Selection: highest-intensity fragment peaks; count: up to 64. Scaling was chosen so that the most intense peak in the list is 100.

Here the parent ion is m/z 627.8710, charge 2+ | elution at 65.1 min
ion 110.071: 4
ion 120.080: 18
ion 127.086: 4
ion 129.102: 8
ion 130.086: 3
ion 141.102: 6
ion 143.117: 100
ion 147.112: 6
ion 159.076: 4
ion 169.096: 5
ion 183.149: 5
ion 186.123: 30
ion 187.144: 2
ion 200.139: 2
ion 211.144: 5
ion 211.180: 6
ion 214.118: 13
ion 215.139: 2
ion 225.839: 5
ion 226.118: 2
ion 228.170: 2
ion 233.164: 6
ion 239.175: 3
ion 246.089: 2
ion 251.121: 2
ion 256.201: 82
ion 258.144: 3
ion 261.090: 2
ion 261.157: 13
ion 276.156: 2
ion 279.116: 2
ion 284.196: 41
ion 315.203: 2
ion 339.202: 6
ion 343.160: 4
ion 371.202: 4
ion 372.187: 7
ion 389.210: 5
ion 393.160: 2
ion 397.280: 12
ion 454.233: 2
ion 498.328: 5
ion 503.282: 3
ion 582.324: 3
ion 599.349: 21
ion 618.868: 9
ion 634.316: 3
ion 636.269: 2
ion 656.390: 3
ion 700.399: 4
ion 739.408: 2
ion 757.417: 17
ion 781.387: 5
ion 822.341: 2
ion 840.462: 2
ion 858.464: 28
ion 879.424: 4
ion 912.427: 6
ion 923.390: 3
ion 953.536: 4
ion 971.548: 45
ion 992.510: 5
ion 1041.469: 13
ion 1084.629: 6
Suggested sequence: [+57.0215]-ILLTGTPLQNK
Reliability: 45%
Competing matches: [+57.0215]-LLLTGTPLQNK (confidence 45%)
Assigned peaks (top candidate): 129.102 (y1-H2O), 130.086 (y1-NH3), 143.117 (a1), 147.112 (y1), 159.076 (TG internal), 183.149 (PL-CO internal), 187.144 (LT-CO internal), 211.144 (PL internal), 215.139 (LT internal), 256.201 (a2), 261.157 (y2), 284.196 (b2), 339.202 (PLQ internal), 371.202 (y3-H2O), 372.187 (y3-NH3), 389.210 (y3), 397.280 (b3), 498.328 (b4), 582.324 (y5-NH3), 599.349 (y5), 618.868 (p-H2O 2+), 656.390 (b6), 700.399 (y6), 739.408 (y7-H2O), 757.417 (y7), 840.462 (y8-H2O), 858.464 (y8), 953.536 (y9-H2O), 971.548 (y9), 1084.629 (y10)

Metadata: Species: Homo sapiens. Recorded for this sample: strain: Expi293F; material: purified recombinant PBAF complex bound to acetylated nucleosome; treatment: DSS cross-linking with ADP-BeF3. Peptides were produced with trypsin as the protease. Fragmentation: HCD; instrument: Q Exactive.